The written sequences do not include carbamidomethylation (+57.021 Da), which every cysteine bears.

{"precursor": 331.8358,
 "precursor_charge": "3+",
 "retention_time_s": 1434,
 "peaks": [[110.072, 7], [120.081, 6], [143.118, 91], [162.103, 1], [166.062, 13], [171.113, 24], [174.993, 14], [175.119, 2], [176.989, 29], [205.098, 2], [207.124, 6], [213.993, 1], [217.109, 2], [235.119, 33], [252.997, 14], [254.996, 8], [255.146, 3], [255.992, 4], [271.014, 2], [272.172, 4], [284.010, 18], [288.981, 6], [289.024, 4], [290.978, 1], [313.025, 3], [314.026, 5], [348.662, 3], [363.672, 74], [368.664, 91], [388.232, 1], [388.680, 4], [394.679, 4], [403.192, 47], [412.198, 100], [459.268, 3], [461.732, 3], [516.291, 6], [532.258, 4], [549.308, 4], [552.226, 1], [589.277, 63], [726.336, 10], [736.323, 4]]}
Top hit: AVPHGEMPR 99%
Formula: C42H68N14O12S; Calculated mass: 992.4862 Da; Matched intensity: 65%; Backbone bonds with an ion: 7 of 8; Protein match: DNA replication licensing factor MCM5 (MCM5, P33992); Residues whose order the peaks leave open: E6-M7
Fragment matches: y7++ 412.198 | a2 143.118 | y6++ 363.672 | y5 589.277 | y7-H2O++ 403.192 | int(PH) 235.119 | b2 171.113 | y6 726.336 | immonium H 110.072 | int(PH-CO) 207.124 | y4 532.258 | y2 272.172 | y8++ 461.732 | y2-NH3 255.146 | y1 175.119 | int(PHGEM) 552.226

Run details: The sample is from Homo sapiens. Precursor fragmentation: HCD.